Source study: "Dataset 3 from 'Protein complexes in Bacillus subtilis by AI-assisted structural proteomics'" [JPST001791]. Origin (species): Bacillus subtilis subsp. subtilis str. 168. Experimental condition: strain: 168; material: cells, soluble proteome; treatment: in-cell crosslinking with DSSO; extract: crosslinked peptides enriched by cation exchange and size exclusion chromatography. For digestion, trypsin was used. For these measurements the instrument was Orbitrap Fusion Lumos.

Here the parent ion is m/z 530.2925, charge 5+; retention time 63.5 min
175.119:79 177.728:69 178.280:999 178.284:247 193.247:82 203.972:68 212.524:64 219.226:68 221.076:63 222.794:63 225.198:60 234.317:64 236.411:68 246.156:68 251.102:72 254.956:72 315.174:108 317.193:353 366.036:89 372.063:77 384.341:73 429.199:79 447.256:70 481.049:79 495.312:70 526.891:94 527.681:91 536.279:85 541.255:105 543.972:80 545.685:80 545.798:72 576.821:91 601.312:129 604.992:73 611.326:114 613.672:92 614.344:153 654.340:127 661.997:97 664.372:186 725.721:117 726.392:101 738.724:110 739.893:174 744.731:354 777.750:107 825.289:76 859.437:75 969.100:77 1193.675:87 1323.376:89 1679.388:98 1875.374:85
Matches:
* LGHSYVGTEHILLGLIREGEGVAAR (prob. 90%)
Calculated mass: 2646.4242 Da | Mass error: +0.7 ppm | Matched intensity: 29% | Source protein: Negative regulator of genetic competence ClpC/MecB (clpC, P37571) | Residues: 98-122 | Protein's organism: Bacillus subtilis | Precursor neutral mass: 2646.426 Da
Ion assignments:
  175.119 y(1)+
  246.156 y(2)+
  317.193 y(3)+
  526.891 precursor-NH3^5
  541.255 b(10)++
  576.821 y(11)-H2O++
  614.344 y(12)++
  654.340 b(12)++
  664.372 y(19)+++
  725.721 b(20)+++
  744.731 b(21)+++
  777.750 b(22)+++